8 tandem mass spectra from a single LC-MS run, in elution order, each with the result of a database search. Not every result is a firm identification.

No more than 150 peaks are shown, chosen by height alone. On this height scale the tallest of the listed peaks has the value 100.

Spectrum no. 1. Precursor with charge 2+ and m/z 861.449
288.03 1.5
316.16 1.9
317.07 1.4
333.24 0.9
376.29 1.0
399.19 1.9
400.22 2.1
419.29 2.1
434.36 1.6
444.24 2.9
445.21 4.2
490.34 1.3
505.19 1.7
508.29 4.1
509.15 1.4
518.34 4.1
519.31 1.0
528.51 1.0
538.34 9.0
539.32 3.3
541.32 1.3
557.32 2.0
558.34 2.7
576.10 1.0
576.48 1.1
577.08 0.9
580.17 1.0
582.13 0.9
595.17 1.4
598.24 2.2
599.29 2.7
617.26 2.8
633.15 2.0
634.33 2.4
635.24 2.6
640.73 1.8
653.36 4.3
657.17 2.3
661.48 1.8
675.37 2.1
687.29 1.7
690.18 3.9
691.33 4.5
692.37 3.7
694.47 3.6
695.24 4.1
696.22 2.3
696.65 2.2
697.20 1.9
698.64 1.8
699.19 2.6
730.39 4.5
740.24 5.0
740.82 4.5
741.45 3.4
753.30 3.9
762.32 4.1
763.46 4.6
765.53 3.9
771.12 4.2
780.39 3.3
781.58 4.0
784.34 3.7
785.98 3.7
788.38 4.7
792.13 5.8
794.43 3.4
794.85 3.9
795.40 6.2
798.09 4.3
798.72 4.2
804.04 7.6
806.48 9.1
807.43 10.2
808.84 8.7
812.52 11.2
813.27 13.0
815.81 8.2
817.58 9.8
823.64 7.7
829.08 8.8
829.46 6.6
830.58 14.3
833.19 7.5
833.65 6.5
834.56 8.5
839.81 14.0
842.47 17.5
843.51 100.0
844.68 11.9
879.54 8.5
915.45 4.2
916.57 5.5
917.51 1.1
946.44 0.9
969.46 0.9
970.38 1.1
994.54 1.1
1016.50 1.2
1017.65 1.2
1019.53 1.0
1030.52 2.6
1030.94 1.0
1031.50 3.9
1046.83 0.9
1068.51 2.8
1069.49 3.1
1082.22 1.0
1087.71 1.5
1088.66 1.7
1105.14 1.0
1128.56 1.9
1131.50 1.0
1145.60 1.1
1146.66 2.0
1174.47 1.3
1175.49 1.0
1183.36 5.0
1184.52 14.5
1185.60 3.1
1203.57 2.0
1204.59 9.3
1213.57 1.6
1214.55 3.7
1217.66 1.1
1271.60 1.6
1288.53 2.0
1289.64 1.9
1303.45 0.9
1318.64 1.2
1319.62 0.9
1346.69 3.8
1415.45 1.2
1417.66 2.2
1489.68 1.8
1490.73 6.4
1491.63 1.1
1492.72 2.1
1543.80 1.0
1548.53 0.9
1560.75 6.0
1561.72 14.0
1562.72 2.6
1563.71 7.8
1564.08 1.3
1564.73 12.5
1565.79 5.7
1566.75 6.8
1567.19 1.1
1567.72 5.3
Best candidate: [+304.2071]-AEADDYVDSK[+304.2071] selected as M+1 [40%]
Fragment assignments: 538.34 is y2 +SK[+304.2071]; 653.36 is y3 +D; 915.45 is y5 +YV; 1030.52 is y6 +D; 691.33 is b4; 806.48 is b5 +D; 1068.51 is b7 +YV; 558.34 is b3-H2O; 788.38 is b5-H2O; 539.32 is y2 iso1

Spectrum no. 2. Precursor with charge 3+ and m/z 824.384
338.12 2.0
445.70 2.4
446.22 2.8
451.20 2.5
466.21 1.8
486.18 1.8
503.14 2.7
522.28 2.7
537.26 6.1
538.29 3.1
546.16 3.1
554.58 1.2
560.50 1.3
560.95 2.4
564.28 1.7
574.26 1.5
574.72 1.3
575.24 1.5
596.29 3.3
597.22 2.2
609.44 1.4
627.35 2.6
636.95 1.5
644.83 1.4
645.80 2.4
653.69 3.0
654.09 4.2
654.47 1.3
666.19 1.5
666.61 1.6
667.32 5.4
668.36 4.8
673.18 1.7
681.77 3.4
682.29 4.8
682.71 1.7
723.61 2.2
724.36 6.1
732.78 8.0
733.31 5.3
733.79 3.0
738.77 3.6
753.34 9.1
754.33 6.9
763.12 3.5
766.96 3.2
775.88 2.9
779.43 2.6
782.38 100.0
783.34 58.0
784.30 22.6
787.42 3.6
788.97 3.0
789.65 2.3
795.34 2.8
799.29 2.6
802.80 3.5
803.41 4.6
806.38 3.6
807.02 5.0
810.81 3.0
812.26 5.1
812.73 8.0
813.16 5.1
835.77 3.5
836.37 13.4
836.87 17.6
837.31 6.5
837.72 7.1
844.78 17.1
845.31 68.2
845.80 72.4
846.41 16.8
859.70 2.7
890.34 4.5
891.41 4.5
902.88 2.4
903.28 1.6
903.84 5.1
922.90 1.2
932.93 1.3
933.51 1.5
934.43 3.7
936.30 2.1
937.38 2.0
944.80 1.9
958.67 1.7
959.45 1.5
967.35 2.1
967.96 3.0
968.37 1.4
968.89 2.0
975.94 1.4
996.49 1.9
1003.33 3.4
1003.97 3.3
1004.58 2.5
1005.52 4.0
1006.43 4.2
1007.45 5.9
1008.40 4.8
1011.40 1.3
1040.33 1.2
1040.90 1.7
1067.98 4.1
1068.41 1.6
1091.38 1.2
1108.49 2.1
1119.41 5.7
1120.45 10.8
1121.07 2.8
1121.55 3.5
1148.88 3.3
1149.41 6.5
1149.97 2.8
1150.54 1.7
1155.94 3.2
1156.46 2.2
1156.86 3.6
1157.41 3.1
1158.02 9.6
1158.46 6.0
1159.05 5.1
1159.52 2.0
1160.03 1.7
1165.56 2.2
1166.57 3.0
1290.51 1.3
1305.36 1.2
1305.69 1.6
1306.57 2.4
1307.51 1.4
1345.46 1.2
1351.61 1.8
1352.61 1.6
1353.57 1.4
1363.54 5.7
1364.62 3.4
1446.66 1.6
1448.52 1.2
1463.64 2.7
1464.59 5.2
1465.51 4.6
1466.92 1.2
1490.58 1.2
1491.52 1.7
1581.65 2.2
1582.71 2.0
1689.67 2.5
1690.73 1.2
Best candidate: [+304.2071]-SGFADPQTGWN[+0.9840]DHSEAQYR [90%]
Fragment assignments: 338.12 is y2 +YR; 537.26 is y4 +AQ; 753.34 is y6 +SE; 890.34 is y7 +H; 1005.52 is y8 +D; 1120.45 is y9 +N[+0.9840]; 1306.57 is y10 +W; 1363.54 is y11 +G; 682.29 is y11^2; 1464.59 is y12 +T; 732.78 is y12^2; 1689.67 is y14 +PQ; 845.80 is y14^2; 902.88 is y15^2 +D; 596.29 is b3 +[+304.2071]-SGF; 667.32 is b4 +A; 782.38 is b5 +D; 1007.45 is b7 +PQ; 1108.49 is b8 +T; 1165.56 is b9 +G; 1581.65 is b12 +WN[+0.9840]D; 967.96 is b15^2 +HSE; 836.37 is y14-H2O^2; 783.34 is b5 iso1; 1008.40 is b7 iso1; 1307.51 is y10 iso1; 1364.62 is y11 iso1; 1465.51 is y12 iso1; 1582.71 is b12 iso1; 1690.73 is y14 iso1

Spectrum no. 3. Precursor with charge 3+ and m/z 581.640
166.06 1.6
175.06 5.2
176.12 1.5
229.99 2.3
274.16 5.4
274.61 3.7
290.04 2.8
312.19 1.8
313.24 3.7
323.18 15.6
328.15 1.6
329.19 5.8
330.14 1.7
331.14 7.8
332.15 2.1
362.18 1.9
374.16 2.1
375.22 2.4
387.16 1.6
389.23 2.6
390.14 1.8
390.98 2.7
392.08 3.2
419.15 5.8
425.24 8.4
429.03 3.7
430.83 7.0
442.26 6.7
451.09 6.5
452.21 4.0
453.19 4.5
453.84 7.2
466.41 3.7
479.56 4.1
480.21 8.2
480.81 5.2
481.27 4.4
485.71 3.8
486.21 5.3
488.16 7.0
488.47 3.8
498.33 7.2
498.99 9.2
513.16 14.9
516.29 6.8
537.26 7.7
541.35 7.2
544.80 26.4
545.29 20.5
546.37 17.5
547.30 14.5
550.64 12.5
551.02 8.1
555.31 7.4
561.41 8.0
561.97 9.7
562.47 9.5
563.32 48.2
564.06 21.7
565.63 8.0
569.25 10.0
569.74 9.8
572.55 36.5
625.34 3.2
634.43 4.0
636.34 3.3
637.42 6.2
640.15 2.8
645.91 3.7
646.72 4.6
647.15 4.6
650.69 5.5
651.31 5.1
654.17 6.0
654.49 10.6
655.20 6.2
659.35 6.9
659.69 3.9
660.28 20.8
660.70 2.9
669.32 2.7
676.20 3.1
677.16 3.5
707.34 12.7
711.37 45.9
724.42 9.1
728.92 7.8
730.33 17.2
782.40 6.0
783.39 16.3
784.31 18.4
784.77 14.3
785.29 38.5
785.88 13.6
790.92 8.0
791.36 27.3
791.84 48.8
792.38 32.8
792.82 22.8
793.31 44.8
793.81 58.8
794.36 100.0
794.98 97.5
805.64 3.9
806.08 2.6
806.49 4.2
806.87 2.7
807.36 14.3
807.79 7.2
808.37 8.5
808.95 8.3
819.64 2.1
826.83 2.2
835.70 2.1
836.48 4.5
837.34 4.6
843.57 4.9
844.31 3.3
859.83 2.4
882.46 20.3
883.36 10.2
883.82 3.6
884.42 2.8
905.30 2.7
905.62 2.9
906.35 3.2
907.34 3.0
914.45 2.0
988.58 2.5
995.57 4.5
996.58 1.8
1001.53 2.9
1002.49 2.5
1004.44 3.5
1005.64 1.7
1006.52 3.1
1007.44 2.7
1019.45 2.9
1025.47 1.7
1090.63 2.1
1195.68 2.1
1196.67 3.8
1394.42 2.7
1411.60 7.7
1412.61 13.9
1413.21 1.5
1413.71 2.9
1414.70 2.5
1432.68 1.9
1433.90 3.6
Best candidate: [+304.2071]-YADEVIAESERR selected as M+1 [90%]
Fragment assignments: 175.06 is y1 +R; 331.14 is y2 +R; 676.20 is y5 +ESE; 480.21 is y8^2 +VIA; 544.80 is y9^2 +E; 654.49 is b3 +[+304.2071]-YAD; 783.39 is b4 +E; 882.46 is b5 +V; 995.57 is b6 +I; 1195.68 is b8 +AE; 1411.60 is b10 +SE; 784.31 is b11^2 +R; 730.33 is y6-NH3; 636.34 is b3-H2O; 883.36 is b5 iso1; 996.58 is b6 iso1

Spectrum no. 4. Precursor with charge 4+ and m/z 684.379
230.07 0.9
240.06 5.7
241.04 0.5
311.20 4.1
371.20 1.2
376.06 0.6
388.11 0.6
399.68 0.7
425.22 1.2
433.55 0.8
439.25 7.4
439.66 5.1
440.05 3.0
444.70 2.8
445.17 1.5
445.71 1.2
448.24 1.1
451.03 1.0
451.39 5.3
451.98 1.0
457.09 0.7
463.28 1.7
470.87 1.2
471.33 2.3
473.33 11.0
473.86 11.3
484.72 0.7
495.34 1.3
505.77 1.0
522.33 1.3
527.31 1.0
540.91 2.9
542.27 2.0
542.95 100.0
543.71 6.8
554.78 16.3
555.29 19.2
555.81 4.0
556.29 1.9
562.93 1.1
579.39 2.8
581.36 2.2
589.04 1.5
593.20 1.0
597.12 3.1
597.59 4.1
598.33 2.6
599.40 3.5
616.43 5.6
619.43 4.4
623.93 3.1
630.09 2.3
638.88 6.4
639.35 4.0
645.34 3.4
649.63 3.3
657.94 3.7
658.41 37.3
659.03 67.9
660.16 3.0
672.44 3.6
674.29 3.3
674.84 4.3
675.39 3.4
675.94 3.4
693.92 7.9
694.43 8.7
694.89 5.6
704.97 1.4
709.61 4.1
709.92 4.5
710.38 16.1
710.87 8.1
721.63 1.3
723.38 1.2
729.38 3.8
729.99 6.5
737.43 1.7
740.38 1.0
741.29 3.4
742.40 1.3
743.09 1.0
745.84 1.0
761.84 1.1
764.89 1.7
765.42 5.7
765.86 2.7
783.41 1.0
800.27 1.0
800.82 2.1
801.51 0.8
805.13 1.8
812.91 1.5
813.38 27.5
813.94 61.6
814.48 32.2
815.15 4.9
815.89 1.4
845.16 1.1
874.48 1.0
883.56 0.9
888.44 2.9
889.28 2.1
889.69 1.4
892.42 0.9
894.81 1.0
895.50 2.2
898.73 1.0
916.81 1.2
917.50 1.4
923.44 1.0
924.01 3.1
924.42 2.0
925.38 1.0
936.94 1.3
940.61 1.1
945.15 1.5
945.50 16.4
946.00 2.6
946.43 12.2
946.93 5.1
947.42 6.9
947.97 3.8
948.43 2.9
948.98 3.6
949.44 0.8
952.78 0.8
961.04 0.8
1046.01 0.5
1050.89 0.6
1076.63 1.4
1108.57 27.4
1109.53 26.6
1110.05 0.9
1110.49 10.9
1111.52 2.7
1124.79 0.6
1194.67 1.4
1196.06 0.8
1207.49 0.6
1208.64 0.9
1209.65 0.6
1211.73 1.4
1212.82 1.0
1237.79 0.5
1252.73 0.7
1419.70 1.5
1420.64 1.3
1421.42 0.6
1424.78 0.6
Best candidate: [+304.2071]-AMYAFGYPAAAPYDGK[+304.2071]K[+304.2071] selected as M+1 [99%]
Fragment assignments: 451.39 is y1 +K[+304.2071]; 658.41 is y6^2; 729.38 is y8^2 +AA; 813.94 is y10^2 +PA; 542.95 is y10^3; 741.29 is b4; 888.44 is b5 +F; 945.50 is b6 +G; 473.33 is b6^2; 1108.57 is b7 +Y; 554.78 is b7^2; 638.88 is b9^2 +PA; 674.29 is b10^2 +A; 709.92 is b11^2 +A; 742.40 is b4 iso1

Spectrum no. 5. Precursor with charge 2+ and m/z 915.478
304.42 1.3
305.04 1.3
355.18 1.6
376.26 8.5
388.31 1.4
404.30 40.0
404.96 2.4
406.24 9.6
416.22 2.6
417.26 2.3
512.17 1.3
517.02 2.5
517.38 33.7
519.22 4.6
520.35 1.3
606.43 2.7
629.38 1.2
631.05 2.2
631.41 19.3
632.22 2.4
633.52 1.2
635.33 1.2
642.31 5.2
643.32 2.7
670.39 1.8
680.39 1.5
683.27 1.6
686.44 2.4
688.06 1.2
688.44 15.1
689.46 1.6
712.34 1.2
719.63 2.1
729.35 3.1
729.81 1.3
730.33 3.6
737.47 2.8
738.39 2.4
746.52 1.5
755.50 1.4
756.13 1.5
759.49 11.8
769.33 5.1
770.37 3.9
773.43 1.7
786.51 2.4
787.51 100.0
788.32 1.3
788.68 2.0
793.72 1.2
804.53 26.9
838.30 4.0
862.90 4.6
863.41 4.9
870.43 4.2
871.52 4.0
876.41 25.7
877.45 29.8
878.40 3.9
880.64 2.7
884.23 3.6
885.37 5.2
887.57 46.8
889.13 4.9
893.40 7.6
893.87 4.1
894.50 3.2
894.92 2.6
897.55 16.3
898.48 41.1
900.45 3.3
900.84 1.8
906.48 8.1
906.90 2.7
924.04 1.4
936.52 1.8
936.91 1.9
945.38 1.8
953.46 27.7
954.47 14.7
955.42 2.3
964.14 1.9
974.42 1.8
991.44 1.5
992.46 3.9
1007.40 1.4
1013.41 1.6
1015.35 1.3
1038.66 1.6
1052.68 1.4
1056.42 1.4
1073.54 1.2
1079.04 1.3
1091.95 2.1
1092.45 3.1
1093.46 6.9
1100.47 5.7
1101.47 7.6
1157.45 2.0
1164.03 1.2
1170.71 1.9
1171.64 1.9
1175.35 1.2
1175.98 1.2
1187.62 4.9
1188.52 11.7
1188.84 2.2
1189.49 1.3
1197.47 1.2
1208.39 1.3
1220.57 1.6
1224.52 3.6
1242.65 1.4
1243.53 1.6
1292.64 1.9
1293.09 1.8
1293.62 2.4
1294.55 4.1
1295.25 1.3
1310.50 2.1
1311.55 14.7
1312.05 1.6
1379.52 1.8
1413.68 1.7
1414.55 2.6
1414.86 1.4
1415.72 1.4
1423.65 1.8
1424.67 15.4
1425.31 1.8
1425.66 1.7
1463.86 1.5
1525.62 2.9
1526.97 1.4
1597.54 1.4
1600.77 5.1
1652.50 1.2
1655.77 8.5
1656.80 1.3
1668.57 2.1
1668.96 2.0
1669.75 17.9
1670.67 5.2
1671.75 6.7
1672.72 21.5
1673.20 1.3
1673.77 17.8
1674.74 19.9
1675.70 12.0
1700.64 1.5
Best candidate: [+304.2071]-TLSMTDFSPEQIR selected as M+1 [60%] or [+304.2071]-TLSMTDFSPEQ[+0.9840]IR [30%]
Fragment assignments for the first candidate: 416.22 is y3 +QIR; 642.31 is y5 +PE; 729.35 is y6 +S; 876.41 is y7 +F; 1092.45 is y9 +TD; 1310.50 is y11 +SM; 406.24 is b1 +[+304.2071]-T; 519.22 is b2 +L; 606.43 is b3 +S; 737.47 is b4 +M; 838.30 is b5 +T; 953.46 is b6 +D; 1100.47 is b7 +F; 1187.62 is b8 +S; 1293.62 is y11-NH3; 520.35 is b2 iso1; 643.32 is y5 iso1; 954.47 is b6 iso1

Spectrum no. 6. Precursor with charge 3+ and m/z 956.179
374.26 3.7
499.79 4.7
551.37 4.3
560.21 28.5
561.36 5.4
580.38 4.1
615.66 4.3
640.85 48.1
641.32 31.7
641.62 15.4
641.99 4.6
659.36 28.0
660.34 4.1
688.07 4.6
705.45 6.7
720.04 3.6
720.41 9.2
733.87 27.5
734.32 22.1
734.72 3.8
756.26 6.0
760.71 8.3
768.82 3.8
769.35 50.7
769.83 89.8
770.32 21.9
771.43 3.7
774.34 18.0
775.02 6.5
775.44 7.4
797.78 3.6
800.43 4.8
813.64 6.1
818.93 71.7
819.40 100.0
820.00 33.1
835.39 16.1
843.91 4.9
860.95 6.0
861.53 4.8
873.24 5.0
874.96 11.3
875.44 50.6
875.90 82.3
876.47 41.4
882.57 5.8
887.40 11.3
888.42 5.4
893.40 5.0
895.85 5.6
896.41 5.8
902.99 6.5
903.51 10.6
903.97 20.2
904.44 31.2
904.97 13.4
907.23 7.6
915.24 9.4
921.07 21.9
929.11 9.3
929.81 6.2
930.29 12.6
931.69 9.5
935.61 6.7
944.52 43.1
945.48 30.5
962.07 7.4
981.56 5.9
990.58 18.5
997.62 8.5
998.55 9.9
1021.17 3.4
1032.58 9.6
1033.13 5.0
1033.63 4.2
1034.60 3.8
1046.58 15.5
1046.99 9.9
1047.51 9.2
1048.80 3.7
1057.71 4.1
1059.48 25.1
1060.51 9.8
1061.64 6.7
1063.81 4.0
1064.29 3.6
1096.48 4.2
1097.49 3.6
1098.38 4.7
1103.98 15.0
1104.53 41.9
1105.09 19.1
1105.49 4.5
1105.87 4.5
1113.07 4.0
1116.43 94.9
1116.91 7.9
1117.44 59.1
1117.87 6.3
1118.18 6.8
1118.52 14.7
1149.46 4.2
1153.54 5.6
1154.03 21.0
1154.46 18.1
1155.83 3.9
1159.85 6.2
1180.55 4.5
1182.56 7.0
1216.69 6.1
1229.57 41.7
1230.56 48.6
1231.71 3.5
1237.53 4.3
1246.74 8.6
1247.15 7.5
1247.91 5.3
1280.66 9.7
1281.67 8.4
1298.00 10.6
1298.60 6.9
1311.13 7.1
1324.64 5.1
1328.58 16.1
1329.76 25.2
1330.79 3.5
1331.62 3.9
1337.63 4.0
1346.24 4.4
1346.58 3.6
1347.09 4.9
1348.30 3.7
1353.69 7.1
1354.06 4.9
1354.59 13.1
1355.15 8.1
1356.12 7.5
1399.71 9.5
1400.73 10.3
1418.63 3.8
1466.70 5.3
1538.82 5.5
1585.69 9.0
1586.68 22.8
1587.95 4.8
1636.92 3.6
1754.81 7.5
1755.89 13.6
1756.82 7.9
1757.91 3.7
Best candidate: [+304.2071]-VRPAPATPADWAVLGDGLDVGEQAR selected as M+1 [99%]
Fragment assignments: 374.26 is y3 +QAR; 560.21 is y5 +GE; 659.36 is y6 +V; 774.34 is y7 +D; 887.40 is y8 +L; 944.52 is y9 +G; 1059.48 is y10 +D; 1116.43 is y11 +G; 1229.57 is y12 +L; 1328.58 is y13 +V; 1399.71 is y14 +A; 1585.69 is y15 +W; 1021.17 is y20^2; 1105.09 is y22^2 +AP; 896.41 is b6; 997.62 is b7 +T; 1280.66 is b10 +PAD; 640.85 is b10^2; 1466.70 is b11 +W; 733.87 is b11^2; 769.83 is b12^2 +A; 1636.92 is b13 +V; 819.40 is b13^2; 875.90 is b14^2 +L; 904.44 is b15^2 +G; 1046.58 is b18^2 +DGL; 1104.53 is b19^2 +D; 1246.74 is b22^2 +VGE; 1346.24 is b24^2 +QA; 1154.03 is y23^2 or b20^2; 561.36 is y5 iso1; 660.34 is y6 iso1; 888.42 is y8 iso1; 945.48 is y9 iso1; 1060.51 is y10 iso1; 1281.67 is b10 iso1; 1400.73 is y14 iso1

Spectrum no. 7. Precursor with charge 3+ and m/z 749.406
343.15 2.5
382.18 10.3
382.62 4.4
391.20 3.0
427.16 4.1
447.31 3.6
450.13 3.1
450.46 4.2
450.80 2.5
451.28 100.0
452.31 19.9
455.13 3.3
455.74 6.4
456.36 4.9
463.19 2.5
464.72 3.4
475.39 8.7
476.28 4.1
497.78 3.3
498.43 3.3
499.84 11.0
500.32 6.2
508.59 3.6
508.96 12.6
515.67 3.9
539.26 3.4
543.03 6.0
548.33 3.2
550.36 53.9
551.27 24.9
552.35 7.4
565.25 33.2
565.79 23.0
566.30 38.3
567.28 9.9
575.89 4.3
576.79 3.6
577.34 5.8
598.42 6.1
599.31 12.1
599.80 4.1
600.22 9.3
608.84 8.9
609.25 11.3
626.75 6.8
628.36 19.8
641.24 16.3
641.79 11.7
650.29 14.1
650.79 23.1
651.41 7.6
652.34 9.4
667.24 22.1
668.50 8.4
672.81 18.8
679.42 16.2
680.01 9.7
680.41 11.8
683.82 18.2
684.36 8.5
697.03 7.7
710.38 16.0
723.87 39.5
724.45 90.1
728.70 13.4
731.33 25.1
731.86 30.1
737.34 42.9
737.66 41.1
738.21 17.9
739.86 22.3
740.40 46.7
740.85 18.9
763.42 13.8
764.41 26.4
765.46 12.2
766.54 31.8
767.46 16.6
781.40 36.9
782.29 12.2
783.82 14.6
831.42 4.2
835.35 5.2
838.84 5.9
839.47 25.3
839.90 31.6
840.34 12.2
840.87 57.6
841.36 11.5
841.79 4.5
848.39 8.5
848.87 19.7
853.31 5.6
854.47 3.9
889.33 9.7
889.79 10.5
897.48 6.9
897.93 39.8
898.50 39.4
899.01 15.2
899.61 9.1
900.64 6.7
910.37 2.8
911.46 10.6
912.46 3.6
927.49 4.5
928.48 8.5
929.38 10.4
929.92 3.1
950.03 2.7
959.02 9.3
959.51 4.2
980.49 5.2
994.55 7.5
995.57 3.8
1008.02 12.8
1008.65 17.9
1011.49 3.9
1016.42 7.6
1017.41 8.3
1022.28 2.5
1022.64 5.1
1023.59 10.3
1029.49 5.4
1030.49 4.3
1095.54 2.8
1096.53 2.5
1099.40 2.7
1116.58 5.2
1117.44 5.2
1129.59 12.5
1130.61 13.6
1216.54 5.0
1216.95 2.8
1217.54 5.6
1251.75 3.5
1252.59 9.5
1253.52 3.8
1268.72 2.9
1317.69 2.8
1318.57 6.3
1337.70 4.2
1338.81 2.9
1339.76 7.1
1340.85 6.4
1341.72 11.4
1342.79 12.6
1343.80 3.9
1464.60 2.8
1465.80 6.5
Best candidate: [+304.2071]-SFLGGSYLSTFNTDK[+304.2071] selected as M+1 [99%]
Fragment assignments: 451.28 is y1 +K[+304.2071]; 566.30 is y2 +D; 667.24 is y3 +T; 781.40 is y4 +N; 928.48 is y5 +F; 1029.49 is y6 +T; 1116.58 is y7 +S; 697.03 is y9^2 +YL; 740.40 is y10^2 +S; 927.49 is y14^2; 539.26 is b2 +[+304.2071]-SF; 652.34 is b3 +L; 766.54 is b5 +GG; 1016.42 is b7 +SY; 508.96 is b7^2; 1129.59 is b8 +L; 565.25 is b8^2; 1216.54 is b9 +S; 609.25 is b9^2; 1317.69 is b10 +T; 840.87 is b13^2 +FNT; 897.93 is b14^2 +D; 548.33 is y2-H2O; 763.42 is y4-H2O; 764.41 is y4-NH3; 911.46 is y5-NH3; 1011.49 is y6-H2O; 499.84 is b7-H2O^2; 723.87 is b11-H2O^2; 650.29 is y3-NH3 or b10-H2O^2; 452.31 is y1 iso1; 567.28 is y2 iso1; 765.46 is y4-NH3 iso1; 767.46 is b5 iso1; 782.29 is y4 iso1; 912.46 is y5-NH3 iso1; 1030.49 is y6 iso1

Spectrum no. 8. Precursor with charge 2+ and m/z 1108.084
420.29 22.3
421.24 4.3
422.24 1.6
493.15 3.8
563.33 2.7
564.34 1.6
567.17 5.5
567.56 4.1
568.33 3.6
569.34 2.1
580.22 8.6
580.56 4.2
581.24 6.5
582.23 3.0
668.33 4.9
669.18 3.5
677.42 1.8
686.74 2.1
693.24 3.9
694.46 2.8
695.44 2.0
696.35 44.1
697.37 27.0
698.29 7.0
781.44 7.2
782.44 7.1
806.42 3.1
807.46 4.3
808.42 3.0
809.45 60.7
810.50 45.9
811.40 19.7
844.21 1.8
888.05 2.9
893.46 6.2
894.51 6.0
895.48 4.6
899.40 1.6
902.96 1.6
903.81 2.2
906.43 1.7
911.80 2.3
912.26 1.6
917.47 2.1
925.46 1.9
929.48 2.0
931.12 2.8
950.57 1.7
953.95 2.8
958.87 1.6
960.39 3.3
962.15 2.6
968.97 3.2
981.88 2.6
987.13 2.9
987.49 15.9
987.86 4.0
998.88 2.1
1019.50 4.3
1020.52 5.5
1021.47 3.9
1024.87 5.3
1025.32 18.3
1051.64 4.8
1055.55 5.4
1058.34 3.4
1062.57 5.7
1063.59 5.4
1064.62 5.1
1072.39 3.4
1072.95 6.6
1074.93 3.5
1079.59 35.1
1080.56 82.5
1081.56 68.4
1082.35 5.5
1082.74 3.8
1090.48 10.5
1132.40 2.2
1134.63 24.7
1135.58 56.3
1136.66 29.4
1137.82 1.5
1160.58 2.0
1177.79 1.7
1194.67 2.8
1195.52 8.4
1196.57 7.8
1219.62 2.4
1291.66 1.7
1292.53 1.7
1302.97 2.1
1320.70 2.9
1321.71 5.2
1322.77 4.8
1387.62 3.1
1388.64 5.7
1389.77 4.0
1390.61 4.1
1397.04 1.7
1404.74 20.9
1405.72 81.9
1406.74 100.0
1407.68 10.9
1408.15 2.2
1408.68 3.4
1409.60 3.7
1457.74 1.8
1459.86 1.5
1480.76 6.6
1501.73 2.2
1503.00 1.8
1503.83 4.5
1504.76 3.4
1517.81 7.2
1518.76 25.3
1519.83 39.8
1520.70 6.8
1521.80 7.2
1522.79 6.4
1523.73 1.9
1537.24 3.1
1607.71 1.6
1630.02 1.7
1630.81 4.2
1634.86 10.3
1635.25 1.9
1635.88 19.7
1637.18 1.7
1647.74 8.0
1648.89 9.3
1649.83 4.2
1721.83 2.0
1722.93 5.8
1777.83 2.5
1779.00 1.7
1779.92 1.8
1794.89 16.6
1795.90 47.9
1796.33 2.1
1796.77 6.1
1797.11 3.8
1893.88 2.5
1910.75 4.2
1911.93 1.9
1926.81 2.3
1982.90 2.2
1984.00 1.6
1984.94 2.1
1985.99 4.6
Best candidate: [+304.2071]-DFELPLDWSLISGFN[+0.9840]R selected as M+1 [85%]
Fragment assignments: 581.24 is y5; 807.46 is y7 +LI; 1080.56 is y9 +WS; 1195.52 is y10 +D; 1405.72 is y12 +PL; 1518.76 is y13 +L; 1647.74 is y14 +E; 1794.89 is y15 +F; 420.29 is b1 +[+304.2071]-D; 696.35 is b3 +FE; 809.45 is b4 +L; 1019.50 is b6 +PL; 1134.63 is b7 +D; 1320.70 is b8 +W; 563.33 is y5-H2O; 1062.57 is y9-H2O; 1387.62 is y12-H2O; 1388.64 is y12-NH3; 1501.73 is y13-NH3; 1630.81 is y14-NH3; 668.33 is a3; 781.44 is a4; 421.24 is b1 iso1; 582.23 is y5 iso1; 1081.56 is y9 iso1; 1196.57 is y10 iso1; 1648.89 is y14 iso1

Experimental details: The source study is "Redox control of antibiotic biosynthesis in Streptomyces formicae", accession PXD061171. This sample is of Streptomyces formicae origin. Recorded for this sample: material: whole-cell biomass; medium: SFM agar; time: 5 days growth. Protease used: trypsin. Spectra were recorded on Orbitrap Eclipse using CID fragmentation. Fragment masses are of low resolution, good to about 0.5 m/z.